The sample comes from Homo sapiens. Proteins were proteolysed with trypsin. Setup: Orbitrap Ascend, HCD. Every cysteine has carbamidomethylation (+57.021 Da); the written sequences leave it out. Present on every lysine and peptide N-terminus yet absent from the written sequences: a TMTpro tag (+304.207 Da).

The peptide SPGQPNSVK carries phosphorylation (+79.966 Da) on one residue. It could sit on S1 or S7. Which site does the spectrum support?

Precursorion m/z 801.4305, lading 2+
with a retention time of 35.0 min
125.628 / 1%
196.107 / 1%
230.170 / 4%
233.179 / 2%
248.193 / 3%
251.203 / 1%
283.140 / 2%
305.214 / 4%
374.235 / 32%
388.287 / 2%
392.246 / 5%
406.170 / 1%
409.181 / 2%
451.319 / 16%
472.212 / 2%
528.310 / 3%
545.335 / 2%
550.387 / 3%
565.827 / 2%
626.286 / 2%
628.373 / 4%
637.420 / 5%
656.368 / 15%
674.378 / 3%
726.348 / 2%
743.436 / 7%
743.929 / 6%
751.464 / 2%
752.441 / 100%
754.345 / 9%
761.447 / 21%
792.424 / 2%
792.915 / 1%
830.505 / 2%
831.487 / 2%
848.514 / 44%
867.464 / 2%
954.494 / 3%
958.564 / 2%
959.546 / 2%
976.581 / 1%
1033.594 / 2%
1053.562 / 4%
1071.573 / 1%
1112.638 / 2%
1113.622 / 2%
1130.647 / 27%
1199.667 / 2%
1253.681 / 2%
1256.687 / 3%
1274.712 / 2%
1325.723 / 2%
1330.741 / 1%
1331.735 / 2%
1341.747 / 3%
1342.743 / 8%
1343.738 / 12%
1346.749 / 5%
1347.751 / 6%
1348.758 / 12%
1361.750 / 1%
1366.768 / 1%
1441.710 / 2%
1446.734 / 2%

The ions b4 at 754.345, y5 at 848.514 and y8 at 1130.647 fit S1 and not S7. It is on S1, making the peptide S(ph)PGQPNSVK.

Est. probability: 0.99
Ions assigned: {"752.441": "precursor-H3PO4++", "848.514": "y5", "1130.647": "y8", "451.319": "y1", "656.368": "b4-H3PO4", "754.345": "b4", "637.420": "y3", "1053.562": "b8-H3PO4", "305.214": "intact tag", "550.387": "y2", "954.494": "b7-H3PO4", "528.310": "b3-H3PO4", "830.505": "y5-H2O", "1033.594": "y7", "792.424": "precursor-H2O++", "472.212": "b1", "626.286": "b3", "726.348": "a4", "959.546": "y6-NH3", "1113.622": "y8-NH3", "831.487": "y5-NH3", "751.464": "y4", "1112.638": "y8-H2O", "283.140": "internal PGQ", "565.827": "y8++", "867.464": "b6-H3PO4", "958.564": "y6-H2O", "792.915": "precursor-NH3++", "976.581": "y6"}